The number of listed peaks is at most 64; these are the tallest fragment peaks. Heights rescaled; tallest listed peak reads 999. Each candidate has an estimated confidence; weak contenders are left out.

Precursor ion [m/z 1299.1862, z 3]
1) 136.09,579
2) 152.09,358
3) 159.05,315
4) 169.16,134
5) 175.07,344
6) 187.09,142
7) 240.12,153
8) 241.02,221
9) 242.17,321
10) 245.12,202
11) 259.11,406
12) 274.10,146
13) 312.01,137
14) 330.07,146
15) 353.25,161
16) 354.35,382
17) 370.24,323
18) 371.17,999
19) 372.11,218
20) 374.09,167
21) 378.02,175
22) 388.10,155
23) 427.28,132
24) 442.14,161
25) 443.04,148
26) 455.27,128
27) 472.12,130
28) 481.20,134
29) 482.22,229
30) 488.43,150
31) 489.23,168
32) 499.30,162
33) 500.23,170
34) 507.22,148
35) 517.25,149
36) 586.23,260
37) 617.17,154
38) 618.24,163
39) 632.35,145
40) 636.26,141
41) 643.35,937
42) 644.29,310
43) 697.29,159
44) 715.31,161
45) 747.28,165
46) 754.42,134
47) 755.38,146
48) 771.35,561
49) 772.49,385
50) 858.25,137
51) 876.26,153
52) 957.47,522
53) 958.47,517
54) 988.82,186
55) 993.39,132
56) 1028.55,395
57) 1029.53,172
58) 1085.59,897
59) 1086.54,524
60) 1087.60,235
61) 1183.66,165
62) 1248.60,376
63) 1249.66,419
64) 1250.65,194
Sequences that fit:
- IQQFDDEEEEEEEGQGSAES(+79.97)DGEYGAWQGSQPVR - more likely than not, 65%
- IQQFDDEEEEEEEGQGS(+79.97)AESDGEYGAWQGSQPVR - less likely, 30%
The peaks do not settle the modification site.
Protein match: Serine/threonine-protein phosphatase 6 regulatory subunit 1 (Ppp6r1, Q7TSI3); Position in protein: 617-650; Precursor neutral mass: 3894.537 Da
What each peak is (top candidate): 175.07 is y1, 274.10 is y2, 371.17 is y3, 499.30 is y4, 586.23 is y5, 643.35 is y6, 771.35 is y7, 957.47 is y8, 1028.55 is y9, 1085.59 is y10, 1248.60 is y11, 242.17 is b2, 370.24 is b3, 517.25 is b4, 632.35 is b5, 747.28 is b6, 876.26 is b7, 481.20 is y4-H2O, 482.22 is y4-NH3, 754.42 is y7-NH3, 993.39 is y18-H2O^2+, 500.23 is b4-NH3, 858.25 is b7-H2O, 489.23 is a4, 353.25 is y3-H2O or b3-NH3, 136.09 is immonium Y, 159.05 is immonium W, 372.11 is y3 M+1, 644.29 is y6 M+1, 1029.53 is y9 M+1, 1086.54 is y10 M+1

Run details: Taxon: Mus musculus. The instrument used was Orbitrap Fusion Lumos. The fragment scans are low resolution (about ±0.5 m/z).